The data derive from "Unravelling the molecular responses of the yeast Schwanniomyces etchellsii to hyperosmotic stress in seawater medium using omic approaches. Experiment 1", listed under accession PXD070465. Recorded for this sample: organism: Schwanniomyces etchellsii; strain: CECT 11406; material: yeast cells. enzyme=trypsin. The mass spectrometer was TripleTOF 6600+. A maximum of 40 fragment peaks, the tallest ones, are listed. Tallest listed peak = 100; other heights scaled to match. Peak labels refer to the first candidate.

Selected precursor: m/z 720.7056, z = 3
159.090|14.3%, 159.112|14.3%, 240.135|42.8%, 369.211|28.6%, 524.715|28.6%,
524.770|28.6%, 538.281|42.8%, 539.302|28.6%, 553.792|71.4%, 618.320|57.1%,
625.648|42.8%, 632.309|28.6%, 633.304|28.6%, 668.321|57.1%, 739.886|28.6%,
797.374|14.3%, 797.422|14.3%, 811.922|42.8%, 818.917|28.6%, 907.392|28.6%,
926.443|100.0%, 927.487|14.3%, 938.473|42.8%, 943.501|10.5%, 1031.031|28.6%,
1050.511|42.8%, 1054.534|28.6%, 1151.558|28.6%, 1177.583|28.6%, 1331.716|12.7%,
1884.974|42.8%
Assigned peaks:
y4 538.281
y9²⁺ 553.792
y13²⁺ 818.917
y15³⁺ +TH 625.648
y17²⁺ +SV 1031.031
b8 926.443
b9 +K 1054.534
b14²⁺ 811.922
b16 +YV 1884.974
b4-H2O 369.211
b11-NH3²⁺ 632.309
a2 159.112
Matches:
1. VSVTHC[Carbamidomethyl]IEKPEKVDYVEK | probable, 90%
Elemental formula: C95H154N24O31S
Intensity explained: 48%
Bonds covered: 7 of 17
Observed mass: 2159.095 Da
Residues whose order the peaks leave open: S2-V3, T4-H5, C6-E8, P10-D14, Y15-V16, E17-K18